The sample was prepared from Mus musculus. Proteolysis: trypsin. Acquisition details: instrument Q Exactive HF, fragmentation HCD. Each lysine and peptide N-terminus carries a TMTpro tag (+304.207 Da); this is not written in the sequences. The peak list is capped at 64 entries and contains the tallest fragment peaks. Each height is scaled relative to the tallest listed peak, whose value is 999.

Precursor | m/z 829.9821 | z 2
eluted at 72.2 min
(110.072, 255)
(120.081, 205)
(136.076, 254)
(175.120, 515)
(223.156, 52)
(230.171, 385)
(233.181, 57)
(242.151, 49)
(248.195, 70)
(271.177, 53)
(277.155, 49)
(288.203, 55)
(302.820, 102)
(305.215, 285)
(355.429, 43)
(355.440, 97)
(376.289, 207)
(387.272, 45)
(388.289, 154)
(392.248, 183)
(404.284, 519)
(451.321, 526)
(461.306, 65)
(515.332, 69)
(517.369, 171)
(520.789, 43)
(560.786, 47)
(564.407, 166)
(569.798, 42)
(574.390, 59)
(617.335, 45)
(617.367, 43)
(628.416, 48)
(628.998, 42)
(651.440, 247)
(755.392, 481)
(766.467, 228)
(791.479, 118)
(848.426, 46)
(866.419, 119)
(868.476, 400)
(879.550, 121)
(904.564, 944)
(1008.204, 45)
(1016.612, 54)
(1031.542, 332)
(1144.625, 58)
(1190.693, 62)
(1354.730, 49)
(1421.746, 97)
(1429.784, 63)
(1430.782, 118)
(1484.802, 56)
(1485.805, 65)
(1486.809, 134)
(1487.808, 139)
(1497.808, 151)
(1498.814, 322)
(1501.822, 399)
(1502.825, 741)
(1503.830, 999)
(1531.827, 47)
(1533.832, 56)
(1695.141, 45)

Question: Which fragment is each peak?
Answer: y1+ +R = 175.120, y2+ +I = 288.203, y3+ +V = 387.272, y4+ +Q = 515.332, y5+ +I = 628.416, y6+ +Y = 791.479, y7+ +L = 904.564, b1+ +S = 392.248, b4+ +FTD = 755.392, b5+ +L = 868.476, b6+ +Y = 1031.542, b7+ +I = 1144.625, y2-NH3+ = 271.177, b9-NH3+ = 1354.730, immonium F = 120.081, immonium Y = 136.076, cleaved tag = 305.215

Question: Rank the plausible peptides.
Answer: SFTDLYIQVIR
Assignment confidence: very strong

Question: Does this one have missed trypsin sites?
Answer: No, none.

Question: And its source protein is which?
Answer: Atypical kinase COQ8A, mitochondrial (Coq8a, Q60936), residues 514 to 524.

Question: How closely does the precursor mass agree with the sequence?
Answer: Calculation gives m/z 829.9755, hence an error of +8.0 ppm.